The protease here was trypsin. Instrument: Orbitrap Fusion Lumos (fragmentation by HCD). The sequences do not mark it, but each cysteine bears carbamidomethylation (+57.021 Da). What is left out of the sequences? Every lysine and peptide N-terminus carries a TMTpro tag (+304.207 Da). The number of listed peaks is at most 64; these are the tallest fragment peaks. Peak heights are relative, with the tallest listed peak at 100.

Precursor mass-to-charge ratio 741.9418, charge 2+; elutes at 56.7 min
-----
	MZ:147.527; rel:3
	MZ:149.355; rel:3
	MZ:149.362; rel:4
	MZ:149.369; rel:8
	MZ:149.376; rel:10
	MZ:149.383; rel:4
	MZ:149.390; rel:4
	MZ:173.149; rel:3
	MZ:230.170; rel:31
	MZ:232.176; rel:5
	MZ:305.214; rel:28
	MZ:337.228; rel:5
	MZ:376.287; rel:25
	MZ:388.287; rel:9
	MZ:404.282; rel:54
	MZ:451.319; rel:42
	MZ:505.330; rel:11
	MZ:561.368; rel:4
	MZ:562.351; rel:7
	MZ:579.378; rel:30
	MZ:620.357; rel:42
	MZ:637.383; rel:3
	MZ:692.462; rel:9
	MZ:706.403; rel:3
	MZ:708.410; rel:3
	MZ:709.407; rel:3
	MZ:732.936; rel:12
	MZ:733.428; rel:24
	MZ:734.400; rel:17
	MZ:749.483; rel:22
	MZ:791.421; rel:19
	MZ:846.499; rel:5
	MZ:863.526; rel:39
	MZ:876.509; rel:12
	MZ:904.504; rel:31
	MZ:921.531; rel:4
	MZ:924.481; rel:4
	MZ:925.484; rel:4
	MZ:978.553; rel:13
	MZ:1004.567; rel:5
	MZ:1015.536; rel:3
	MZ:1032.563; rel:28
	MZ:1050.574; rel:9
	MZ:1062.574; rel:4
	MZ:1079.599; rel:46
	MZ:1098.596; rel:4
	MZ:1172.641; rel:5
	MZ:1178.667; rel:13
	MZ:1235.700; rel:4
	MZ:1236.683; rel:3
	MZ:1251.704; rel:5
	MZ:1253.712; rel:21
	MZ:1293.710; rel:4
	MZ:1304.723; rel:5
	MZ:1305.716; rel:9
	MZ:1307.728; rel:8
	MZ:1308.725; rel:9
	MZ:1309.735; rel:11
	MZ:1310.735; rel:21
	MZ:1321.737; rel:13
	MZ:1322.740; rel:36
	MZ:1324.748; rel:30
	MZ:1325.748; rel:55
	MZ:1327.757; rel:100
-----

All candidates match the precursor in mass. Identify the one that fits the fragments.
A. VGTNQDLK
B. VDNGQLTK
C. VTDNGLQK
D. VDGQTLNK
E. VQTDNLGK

C - VTDNGLQK. Matched b and y ions: 6 for A, 4 for B, 14 for C, 4 for D and 4 for E.

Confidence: 99%
Interpreted peaks: 305.21 is cleaved tag, 376.29 is a1+, 404.28 is b1+, 451.32 is y1+, 505.33 is b2+, 561.37 is y2-H2O+, 562.35 is y2-NH3+, 579.38 is y2+, 620.36 is b3+, 692.46 is y3+, 706.40 is a4+, 732.94 is parent-H2O++, 733.43 is parent-NH3++, 734.40 is b4+, 749.48 is y4+, 791.42 is b5+, 846.50 is y5-NH3+, 863.53 is y5+, 876.51 is a6+, 904.50 is b6+, 978.55 is y6+, 1004.57 is a7+, 1015.54 is b7-NH3+, 1032.56 is b7+, 1062.57 is y7-NH3+, 1079.60 is y7+